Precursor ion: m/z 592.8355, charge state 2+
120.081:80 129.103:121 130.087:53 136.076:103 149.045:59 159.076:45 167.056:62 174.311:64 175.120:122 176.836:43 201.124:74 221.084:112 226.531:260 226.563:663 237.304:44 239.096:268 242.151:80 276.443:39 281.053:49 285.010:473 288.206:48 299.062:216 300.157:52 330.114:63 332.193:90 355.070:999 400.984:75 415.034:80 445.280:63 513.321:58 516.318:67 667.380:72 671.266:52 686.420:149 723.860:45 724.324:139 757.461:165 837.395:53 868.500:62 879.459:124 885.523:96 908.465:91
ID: ADLQAGLALGQK
Probability correct: 0.90
Molecular formula: C51H89N15O17
Calculated monoisotopic mass: 1183.6561 Da
Backbone bonds with an ion: 6 of 11
Order not shown by the fragments: A1-L3, G6-L7, G10-K12
Peak annotations: 129.10 -> y1-H2O, 130.09 -> y1-NH3, 159.08 -> a2, 300.16 -> b3, 332.19 -> y3, 445.28 -> y4, 516.32 -> y5, 686.42 -> y7, 757.46 -> y8, 868.50 -> y9-NH3, 885.52 -> y9

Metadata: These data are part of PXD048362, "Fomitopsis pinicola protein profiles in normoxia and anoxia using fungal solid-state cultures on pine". Species of origin: Fomitopsis pinicola. Proteins were proteolysed with trypsin. Which instrument? Orbitrap Exploris 480.